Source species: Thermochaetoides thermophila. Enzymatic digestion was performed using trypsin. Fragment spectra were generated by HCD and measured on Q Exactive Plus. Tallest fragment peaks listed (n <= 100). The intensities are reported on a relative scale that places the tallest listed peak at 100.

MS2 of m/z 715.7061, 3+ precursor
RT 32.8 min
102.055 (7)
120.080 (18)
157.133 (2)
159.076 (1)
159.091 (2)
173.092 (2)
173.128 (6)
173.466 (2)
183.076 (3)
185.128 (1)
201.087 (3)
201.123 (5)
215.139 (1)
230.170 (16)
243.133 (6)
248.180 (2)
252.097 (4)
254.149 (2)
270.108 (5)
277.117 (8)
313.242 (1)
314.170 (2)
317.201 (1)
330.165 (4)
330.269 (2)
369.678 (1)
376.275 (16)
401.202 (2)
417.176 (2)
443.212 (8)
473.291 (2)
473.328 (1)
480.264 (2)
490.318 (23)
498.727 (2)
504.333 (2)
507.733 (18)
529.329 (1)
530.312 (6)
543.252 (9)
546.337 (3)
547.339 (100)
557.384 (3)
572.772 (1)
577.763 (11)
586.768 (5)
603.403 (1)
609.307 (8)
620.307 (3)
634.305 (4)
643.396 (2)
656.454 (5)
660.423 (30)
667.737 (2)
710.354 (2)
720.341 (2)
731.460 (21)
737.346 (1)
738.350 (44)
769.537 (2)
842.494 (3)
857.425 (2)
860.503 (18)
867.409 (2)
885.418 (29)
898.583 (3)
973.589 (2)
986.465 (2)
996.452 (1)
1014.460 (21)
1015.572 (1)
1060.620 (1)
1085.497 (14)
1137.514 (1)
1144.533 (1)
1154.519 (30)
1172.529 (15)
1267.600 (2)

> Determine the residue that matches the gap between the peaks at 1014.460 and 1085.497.
The distance between the peaks is 71.037, which fits the residue mass of alanine (A), 71.037.

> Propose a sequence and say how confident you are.
[+229.1629]-SYEEFEASIEALGNK[+229.1629]
Reliability: high
Other candidates: nothing close

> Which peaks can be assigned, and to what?
imm(E)	102.055
imm(F)	120.080
internal AL-CO	157.133
internal AS	159.076
internal EA-CO	173.092
internal SI-CO	173.128
internal EA-H2O	183.076
internal AL	185.128
internal EA	201.087
internal SI	201.123
internal IE-CO	215.139
whole tag	230.170
internal IE	243.133
internal EF	277.117
internal IEA	314.170
b1+	317.201
internal SIE	330.165
y1+	376.275
internal EASI	401.202
y2-NH3+	473.291
b2+	480.264
y2+	490.318
y3-H2O+	529.329
y3-NH3+	530.312
y3+	547.339
b3+	609.307
y4-NH3+	643.396
y4+	660.423
a4+	710.354
b4-H2O+	720.341
y5+	731.460
b4+	738.350
y6-H2O+	842.494
a5+	857.425
y6+	860.503
b5-H2O+	867.409
b5+	885.418
y7+	973.589
a6+	986.465
b6-H2O+	996.452
b6+	1014.460
y8+	1060.620
b7+	1085.497
a8+	1144.533
b8-H2O+	1154.519
b8+	1172.529
b9-H2O+	1267.600